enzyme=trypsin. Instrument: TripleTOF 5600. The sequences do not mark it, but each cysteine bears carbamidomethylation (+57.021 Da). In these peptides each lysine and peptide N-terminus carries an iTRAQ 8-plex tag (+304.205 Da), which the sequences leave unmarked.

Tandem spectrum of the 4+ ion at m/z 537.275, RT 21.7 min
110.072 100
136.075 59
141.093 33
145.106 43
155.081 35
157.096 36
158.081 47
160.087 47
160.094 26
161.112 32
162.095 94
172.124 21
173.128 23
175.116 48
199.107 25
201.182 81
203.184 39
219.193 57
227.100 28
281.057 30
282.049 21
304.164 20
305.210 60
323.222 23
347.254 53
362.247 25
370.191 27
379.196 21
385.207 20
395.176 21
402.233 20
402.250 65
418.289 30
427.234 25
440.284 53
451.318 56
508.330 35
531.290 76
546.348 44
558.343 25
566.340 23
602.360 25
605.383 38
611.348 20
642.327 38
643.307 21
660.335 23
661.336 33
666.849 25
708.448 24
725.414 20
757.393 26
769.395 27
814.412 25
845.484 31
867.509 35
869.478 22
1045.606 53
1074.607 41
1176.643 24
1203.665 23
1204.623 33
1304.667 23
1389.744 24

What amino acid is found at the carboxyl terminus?
Arginine (R)

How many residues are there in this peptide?
17 residues long.

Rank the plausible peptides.
TGRPEVEMQGPEEGLGR (99%)

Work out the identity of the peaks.
175.116 y1, 370.191 y7-H2O^2, 379.196 y7^2, 402.250 y4, 531.290 y5, 602.360 b3-NH3, 642.327 y6-H2O, 643.307 y6-NH3, 660.335 y6, 666.849 b9^2, 757.393 y7, 814.412 y8, 845.484 b5, 1176.643 a8, 1204.623 b8

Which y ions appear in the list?
y1, y4, y5, y6, y7 and y8.

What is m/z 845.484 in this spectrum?
The peak at m/z 845.484 is the ion b5, which here means the first 5 residues (TGRPE), charge 1+.